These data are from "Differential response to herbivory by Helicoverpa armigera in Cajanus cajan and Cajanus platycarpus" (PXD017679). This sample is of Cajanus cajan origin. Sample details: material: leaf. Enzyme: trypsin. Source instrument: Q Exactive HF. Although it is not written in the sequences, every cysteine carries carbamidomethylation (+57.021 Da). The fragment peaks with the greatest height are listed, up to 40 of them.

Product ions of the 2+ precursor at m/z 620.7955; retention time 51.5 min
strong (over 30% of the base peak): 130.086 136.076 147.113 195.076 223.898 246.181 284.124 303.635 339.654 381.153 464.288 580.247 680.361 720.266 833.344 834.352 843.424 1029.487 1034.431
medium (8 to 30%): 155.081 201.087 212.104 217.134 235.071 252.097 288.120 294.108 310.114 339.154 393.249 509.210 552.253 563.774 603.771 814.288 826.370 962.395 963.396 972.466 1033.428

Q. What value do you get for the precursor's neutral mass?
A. 1239.576 Da, found by subtracting 1.00728 from the m/z and multiplying the difference by 2.

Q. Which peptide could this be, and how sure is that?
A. {"NPGEYSEAFVK": "almost certain"}

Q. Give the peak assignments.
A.
130.086  y1-NH3
136.076  Imm-Y
147.113  y1
155.081  int(PG)
195.076  b2-NH3
201.087  int(EA)
212.104  b2
246.181  y2
252.097  b3-NH3
284.124  int(PGE)
288.120  int(SEA)
393.249  y3
464.288  y4
563.774  y10++
680.361  y6
843.424  y7
972.466  y8
1029.487  y9